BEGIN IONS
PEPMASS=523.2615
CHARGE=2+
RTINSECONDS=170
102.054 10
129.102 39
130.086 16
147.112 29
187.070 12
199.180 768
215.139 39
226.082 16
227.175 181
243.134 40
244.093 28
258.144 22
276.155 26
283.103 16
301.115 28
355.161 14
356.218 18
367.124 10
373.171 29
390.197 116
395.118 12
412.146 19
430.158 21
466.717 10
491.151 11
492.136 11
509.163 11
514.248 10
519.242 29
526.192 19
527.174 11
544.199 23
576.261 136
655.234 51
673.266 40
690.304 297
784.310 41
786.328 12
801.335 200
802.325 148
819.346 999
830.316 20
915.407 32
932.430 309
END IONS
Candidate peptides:
#1 IIENGENEK	firm
Theoretical neutral mass: 1044.5088 Da | Precursor mass error: -0.3 ppm | Explained intensity: 92% | Bond coverage: 8 of 8 | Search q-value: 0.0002 | Measured neutral mass: 1044.508 Da | Stretches of unproven order: none
Peak annotations:
147.112	y1
276.155	y2
390.197	y3
519.242	y4
576.261	y5
690.304	y6
819.346	y7
932.430	y8
466.717	y8^2+
227.175	b2
356.218	b3
129.102	y1-H2O
130.086	y1-NH3
258.144	y2-H2O
373.171	y3-NH3
801.335	y7-H2O
802.325	y7-NH3
915.407	y8-NH3
199.180	a2
187.070	GE internal
215.139	IE-CO internal
226.082	EN-H2O internal
243.134	IE internal
244.093	EN internal
283.103	ENG-H2O internal
301.115	ENG internal
430.158	ENGE internal
102.054	immonium E

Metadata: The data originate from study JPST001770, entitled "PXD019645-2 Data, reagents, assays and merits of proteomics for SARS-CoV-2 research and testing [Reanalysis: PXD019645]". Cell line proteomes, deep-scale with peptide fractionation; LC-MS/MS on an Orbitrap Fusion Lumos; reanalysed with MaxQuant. The proteins were cleaved with trypsin. The mass spectrometer was Orbitrap Fusion Lumos.